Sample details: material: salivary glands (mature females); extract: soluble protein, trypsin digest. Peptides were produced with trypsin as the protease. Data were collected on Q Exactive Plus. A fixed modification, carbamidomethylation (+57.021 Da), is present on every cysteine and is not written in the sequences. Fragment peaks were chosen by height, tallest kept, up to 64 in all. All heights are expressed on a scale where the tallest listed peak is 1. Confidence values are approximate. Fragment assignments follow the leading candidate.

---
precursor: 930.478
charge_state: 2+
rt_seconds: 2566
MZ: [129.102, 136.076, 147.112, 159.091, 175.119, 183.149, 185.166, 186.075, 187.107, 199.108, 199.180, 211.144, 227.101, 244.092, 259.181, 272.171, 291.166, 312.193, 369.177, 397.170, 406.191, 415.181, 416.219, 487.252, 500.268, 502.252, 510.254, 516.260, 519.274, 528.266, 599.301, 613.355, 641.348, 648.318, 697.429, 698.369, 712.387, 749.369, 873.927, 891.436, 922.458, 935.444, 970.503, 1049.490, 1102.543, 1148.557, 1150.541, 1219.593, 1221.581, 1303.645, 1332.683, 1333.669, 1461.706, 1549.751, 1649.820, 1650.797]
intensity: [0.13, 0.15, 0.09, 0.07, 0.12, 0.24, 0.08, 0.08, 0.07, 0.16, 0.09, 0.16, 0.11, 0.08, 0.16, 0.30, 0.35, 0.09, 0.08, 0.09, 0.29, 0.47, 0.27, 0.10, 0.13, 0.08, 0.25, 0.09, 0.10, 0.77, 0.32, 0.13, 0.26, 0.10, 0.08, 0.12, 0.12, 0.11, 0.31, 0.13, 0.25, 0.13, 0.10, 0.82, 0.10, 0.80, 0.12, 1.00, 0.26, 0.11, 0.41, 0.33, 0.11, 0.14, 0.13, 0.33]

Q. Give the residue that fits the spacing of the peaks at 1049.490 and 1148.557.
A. A difference of 99.067 is observed; it matches valine (V), residue mass 99.068.

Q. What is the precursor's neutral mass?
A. 1858.941 Da, from (m/z − 1.00728) × 2.

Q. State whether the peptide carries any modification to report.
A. No, there is none to report.

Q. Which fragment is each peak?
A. {"y11": 1219.593, "y9": 1049.490, "y10": 1148.557, "b5": 528.266, "internal PTSE": 415.181, "y12": 1332.683, "y3": 291.166, "internal PTSEIA": 599.301, "y16^2": 873.927, "y4": 406.191, "b6": 641.348, "b5-H2O": 510.254, "a2": 183.149, "b2": 211.144, "internal PT": 199.108, "a6": 613.355, "y15": 1649.820, "y8": 935.444, "y1-H2O": 129.102, "a5": 500.268, "b7": 712.387, "y7": 749.369, "y13": 1461.706, "y6": 648.318, "y5": 519.274, "b3": 312.193, "y1": 147.112, "y5-NH3": 502.252, "imm W": 159.091}

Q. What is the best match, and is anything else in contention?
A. IPTSEIAVNWTEIDGSK, 0.90

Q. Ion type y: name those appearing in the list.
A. y1, y3, y4, y5, y6, y7, y8, y9, y10, y11, y12, y13, y15 and y16.